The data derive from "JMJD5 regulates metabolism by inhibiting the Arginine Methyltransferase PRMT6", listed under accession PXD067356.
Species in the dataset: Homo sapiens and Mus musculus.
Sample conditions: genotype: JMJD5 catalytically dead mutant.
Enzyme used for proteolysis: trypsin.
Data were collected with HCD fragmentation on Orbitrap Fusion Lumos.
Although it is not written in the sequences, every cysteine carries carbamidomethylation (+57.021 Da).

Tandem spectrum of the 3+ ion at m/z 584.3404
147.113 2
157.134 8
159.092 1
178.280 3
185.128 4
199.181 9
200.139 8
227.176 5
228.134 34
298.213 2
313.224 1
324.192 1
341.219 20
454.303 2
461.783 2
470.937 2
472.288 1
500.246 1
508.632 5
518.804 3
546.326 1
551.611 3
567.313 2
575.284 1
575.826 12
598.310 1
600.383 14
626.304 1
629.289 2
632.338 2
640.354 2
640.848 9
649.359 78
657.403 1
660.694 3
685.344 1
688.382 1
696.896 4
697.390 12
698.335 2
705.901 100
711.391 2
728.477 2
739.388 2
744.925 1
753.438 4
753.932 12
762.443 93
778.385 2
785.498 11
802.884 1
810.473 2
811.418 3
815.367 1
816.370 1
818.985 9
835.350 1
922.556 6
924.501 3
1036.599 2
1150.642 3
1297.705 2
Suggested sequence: (carb)-AILIFNNHGKPRLSK
Chance of being right: 0.80
Assignments: y1 (147.113) | int(IL-CO) (199.181) | a2 (200.139) | int(IL) (227.176) | b2 (228.134) | a3 (313.224) | b3 (341.219) | b4 (454.303) | y8^2 (461.783) | y12^3 (470.937) | y13^3 (508.632) | y9^2 (518.804) | y14^3 (546.326) | b10-H2O^2 (567.313) | y10^2 (575.826) | y5 (600.383) | y11-H2O^2 (640.354) | y11-NH3^2 (640.848) | y11^2 (649.359) | y12-H2O^2 (696.896) | y12^2 (705.901) | y6 (728.477) | y13-H2O^2 (753.438) | y13-NH3^2 (753.932) | y13^2 (762.443) | y7 (785.498) | y14-NH3^2 (810.473) | y14^2 (818.985) | y8 (922.556) | y9 (1036.599) | y10 (1150.642) | y11 (1297.705)